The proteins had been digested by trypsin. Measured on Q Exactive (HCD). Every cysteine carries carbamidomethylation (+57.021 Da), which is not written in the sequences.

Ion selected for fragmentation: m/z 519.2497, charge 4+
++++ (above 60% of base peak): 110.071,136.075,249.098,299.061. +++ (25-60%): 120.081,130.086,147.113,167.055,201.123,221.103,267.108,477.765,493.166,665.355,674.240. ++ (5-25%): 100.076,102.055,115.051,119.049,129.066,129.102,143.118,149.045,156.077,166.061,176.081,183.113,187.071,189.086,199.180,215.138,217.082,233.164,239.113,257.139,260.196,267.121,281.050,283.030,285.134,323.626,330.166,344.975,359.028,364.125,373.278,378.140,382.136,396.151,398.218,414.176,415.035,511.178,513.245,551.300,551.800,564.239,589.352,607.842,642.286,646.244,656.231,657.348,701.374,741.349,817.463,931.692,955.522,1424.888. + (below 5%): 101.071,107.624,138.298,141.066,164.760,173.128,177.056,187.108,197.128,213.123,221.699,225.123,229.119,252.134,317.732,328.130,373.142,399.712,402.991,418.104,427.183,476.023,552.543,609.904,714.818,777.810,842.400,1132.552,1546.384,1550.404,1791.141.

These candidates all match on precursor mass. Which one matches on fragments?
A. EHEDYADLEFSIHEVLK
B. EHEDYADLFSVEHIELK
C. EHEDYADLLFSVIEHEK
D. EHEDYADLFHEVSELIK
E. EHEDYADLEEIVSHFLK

Result: D, EHEDYADLFHEVSELIK. Ion matches (b and y): 10 for A, 11 for B, 9 for C, 14 for D and 10 for E.

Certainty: 0.99
Peak identities:
102.06  a_1
110.07  immonium H
120.08  immonium F
129.10  y_1-18
130.09  y_1-17
136.08  immonium Y
147.11  y_1
187.07  int. AD
187.11  int. VS
189.09  int. SE-28
201.12  int. DL-28
217.08  int. SE
229.12  int. DL
239.11  a_2
249.10  b_2-18
257.14  int. FH-28
260.20  y_2
267.11  b_2
285.13  int. FH
330.17  int. SEL
364.13  int. HED-18
373.14  b_6^2+
373.28  y_3
378.14  b_3-18
382.14  int. HED
396.15  b_3
398.22  int. LFH
414.18  int. FHE
477.77  y_8^2+
493.17  b_4-18
511.18  b_4
513.25  int. DLFH
551.30  y_9^2+
551.80  y_9^2+ iso1
589.35  y_5
607.84  y_10^2+
646.24  a_5
656.23  b_5-18
665.36  y_11^2+
674.24  b_5
817.46  y_7